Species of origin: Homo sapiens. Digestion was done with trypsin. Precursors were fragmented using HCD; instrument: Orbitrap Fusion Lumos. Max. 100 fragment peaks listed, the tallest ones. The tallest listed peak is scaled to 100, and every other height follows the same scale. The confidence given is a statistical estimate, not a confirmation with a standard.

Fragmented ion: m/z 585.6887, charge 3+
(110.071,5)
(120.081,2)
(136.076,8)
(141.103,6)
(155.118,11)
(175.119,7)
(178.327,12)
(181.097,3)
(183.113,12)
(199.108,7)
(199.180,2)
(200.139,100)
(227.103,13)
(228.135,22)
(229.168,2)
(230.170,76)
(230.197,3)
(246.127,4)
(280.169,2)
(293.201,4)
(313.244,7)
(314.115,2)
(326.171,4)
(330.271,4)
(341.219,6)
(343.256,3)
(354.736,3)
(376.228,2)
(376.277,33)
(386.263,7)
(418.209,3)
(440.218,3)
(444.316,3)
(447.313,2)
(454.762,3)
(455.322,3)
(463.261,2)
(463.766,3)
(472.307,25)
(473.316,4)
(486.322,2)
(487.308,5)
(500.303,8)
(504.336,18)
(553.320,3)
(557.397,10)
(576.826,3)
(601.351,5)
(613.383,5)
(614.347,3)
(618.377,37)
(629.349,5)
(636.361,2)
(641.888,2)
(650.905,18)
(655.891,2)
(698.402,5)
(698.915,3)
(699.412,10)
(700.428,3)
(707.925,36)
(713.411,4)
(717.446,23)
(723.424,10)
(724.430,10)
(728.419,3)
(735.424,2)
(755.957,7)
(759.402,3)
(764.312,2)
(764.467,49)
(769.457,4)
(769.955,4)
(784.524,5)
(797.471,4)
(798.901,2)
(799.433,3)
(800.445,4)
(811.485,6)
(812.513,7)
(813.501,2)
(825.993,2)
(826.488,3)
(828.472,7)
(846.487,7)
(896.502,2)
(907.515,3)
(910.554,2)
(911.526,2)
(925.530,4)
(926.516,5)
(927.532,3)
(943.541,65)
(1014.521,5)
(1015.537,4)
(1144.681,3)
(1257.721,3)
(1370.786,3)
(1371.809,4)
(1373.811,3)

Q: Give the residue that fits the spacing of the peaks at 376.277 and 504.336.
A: The step is 128.059; glutamine (Q) has residue mass 128.059 and matches it.

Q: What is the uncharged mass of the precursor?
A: 1754.044 Da, the result of (m/z minus 1.00728) times 3.

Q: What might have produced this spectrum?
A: NILNK[TMT6plex]PEVNQK[TMT6plex]
Posterior probability: 0.99
Alternative assignments: nothing close

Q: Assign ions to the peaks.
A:
199.108  internal PE-CO
200.139  a2
227.103  internal PE
228.135  b2
230.170  whole tag
326.171  internal PEV
341.219  b3
376.277  y1
444.316  internal NK[TMT6plex]-CO
463.766  y6-NH3²⁺
472.307  internal NK[TMT6plex]
486.322  y2-H2O
487.308  y2-NH3
504.336  y2
601.351  y3-NH3
618.377  y3
650.905  y7²⁺
698.402  internal NK[TMT6plex]PE
698.915  y8-H2O²⁺
699.412  y8-NH3²⁺
707.925  y8²⁺
717.446  y4
755.957  y9-NH3²⁺
764.467  y9²⁺
784.524  a5
812.513  b5
828.472  y5-H2O
846.487  y5
925.530  y6-H2O
926.516  y6-NH3
943.541  y6

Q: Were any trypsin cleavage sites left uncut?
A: Missed cleavages: none.

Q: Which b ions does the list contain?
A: b2, b3 and b5.

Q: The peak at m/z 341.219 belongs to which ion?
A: m/z 341.219 is labelled b3, which refers to the first 3 residues (NIL), charge 1+.

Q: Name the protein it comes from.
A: Kinesin-like protein KIF11 (KIF11, P52732), residues 358 to 368.